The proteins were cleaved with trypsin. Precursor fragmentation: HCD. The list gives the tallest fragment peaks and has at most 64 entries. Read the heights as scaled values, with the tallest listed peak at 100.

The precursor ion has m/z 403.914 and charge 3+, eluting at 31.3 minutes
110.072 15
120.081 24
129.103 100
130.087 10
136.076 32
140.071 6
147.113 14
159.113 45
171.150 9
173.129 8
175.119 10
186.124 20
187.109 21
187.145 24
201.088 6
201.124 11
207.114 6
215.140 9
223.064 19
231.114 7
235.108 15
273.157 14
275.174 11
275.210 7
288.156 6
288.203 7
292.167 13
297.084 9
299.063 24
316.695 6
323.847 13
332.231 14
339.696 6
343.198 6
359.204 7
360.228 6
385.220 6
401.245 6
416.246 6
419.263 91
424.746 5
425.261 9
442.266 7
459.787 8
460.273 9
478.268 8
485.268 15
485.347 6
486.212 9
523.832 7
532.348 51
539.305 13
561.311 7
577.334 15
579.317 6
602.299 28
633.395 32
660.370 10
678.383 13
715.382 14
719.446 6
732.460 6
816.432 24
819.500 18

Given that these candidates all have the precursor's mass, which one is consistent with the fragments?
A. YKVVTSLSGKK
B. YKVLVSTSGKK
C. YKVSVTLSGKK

Pick C, YKVSVTLSGKK. The b and y ion matches total 11 for A, 8 for B and 15 for C.

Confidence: high, 99%
Assignments:
129.103	y1-H2O
130.087	y1-NH3
136.076	imm(Y)
147.113	y1
273.157	internal SGK
275.210	y2
288.156	internal SVT
292.167	b2
332.231	y3
339.696	b6++
419.263	y4
459.787	y9++
478.268	b4
523.832	y10++
532.348	y5
577.334	b5
633.395	y6
660.370	b6-H2O
678.383	b6
732.460	y7
819.500	y8